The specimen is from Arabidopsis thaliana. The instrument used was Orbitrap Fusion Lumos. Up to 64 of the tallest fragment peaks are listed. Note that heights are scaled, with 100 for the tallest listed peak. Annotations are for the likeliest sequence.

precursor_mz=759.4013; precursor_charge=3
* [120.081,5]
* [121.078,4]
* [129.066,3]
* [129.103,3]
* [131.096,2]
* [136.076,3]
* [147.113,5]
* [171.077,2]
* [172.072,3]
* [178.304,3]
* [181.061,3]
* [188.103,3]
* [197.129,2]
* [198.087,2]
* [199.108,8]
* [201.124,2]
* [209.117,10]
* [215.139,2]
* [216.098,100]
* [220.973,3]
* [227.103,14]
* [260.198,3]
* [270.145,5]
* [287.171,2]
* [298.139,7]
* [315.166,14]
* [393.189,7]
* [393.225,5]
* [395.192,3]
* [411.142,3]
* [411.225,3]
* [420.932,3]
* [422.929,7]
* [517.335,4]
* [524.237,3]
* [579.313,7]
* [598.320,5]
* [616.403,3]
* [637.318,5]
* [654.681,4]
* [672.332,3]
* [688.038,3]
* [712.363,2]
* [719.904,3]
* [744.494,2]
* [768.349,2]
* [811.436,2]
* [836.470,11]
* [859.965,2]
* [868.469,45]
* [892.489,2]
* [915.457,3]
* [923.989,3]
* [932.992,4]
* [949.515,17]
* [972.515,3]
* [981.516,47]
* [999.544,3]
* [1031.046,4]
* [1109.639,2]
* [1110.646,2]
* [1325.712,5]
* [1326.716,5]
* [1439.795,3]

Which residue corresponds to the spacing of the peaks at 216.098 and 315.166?
Gap of 99.068 observed, consistent with residue mass 99.068 for valine (V).

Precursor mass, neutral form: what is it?
Applying (m/z − 1.00728) × 3 yields 2275.182 Da.

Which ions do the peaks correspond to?
* 216.098 = b2
* 981.516 = y18 2+
* 868.469 = y16 2+
* 949.515 = y18-CH4SO 2+
* 315.166 = b3
* 227.103 = internal-PE
* 836.470 = y16-CH4SO 2+
* 199.108 = internal-PE-CO
* 298.139 = b3-NH3
* 1326.716 = y12 M+1
* 1325.712 = y12
* 120.081 = imm. F
* 147.113 = y1
* 637.318 = internal-PEPAEL
* 654.681 = y18 3+
* 517.335 = y5
* 1031.046 = y19 2+
* 932.992 = y17 2+
* 719.904 = y13 2+
* 923.989 = y17-H2O 2+
* 524.237 = b5-NH3
* 129.103 = y1-H2O
* 972.515 = y18-H2O 2+
* 188.103 = a2
* 411.225 = internal-PAEL
* 260.198 = y2
* 616.403 = y6
* 395.192 = b4-NH3
* 811.436 = y15-NH3 2+
* 197.129 = internal-VP
* 198.087 = b2-H2O
* 201.124 = internal-LS
* 287.171 = a3
* 1110.646 = y10 M+1
* 1109.639 = y10
* 744.494 = y7

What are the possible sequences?
1. TNVPEPAELSEFM[Oxidation]AKVSGLLK - almost certain, 99%